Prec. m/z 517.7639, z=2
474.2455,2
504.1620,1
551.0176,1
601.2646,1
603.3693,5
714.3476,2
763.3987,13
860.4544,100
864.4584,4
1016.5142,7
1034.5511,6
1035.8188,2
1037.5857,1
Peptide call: SSPC(+57.02)EK(+86.04)LK (confidence 75%); or SSPC(+57.02)EKLK(+86.04) (confidence 10%)
Same sequence; the site is what is uncertain.
From protein: Alpha-aminoadipic semialdehyde synthase, mitochondrial (Aass, Q99K67) | Residues: 773-780 | Species: Mus musculus | Measured neutral mass: 1033.513 Da
Fragment matches for the first candidate: y7++ at 474.2455; int PC(+57.02)EK(+86.04) at 601.2646; y4 at 603.3693; int PC(+57.02)EK(+86.04)L at 714.3476; y5 at 763.3987; y6 at 860.4544

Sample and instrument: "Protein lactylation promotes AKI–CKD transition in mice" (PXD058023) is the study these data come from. Organism of origin: Mus musculus. Sample conditions: material: kidney. The digesting enzyme was trypsin. Which instrument? timsTOF Pro. Fragment m/z values are singly charged equivalents where a charge could be assigned, and as recorded otherwise.